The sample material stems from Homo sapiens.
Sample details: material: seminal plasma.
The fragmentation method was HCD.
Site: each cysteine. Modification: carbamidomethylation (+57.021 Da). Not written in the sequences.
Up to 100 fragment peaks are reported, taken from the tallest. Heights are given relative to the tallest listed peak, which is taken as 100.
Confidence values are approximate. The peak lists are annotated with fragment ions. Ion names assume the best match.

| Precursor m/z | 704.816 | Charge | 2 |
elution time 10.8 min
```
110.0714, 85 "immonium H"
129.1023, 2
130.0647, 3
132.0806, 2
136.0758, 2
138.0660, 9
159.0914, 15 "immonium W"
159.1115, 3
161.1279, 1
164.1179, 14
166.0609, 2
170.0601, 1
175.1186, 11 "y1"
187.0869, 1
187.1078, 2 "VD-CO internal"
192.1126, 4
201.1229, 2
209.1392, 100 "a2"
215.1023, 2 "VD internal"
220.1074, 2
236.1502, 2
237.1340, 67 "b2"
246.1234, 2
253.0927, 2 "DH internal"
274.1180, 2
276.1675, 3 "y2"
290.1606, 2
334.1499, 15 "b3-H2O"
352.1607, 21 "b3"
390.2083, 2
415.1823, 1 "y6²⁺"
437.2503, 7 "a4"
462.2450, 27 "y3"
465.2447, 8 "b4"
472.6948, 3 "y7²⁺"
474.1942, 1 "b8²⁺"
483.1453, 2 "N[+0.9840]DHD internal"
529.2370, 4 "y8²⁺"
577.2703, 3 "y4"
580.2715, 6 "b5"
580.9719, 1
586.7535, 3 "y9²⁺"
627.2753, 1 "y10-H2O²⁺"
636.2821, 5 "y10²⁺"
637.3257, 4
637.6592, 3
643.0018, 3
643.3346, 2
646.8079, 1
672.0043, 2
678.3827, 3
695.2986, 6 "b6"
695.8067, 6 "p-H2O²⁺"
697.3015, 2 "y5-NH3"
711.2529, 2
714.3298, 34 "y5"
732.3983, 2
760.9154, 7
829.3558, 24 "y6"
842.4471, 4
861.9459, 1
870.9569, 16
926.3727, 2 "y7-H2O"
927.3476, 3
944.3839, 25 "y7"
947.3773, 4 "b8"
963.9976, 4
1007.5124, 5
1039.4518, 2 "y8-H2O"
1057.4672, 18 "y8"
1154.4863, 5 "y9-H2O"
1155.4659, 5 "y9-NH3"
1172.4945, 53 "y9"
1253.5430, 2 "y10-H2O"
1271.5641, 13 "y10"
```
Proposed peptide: HVDIN[+0.9840]DHDWTR
Confidence in the match: 99%
Modified residues: deamidation on N5 | Monoisotopic mass: 1407.6167 Da | Matched intensity: 83% | Observed mass: 1407.617 Da | Stretches of unproven order: none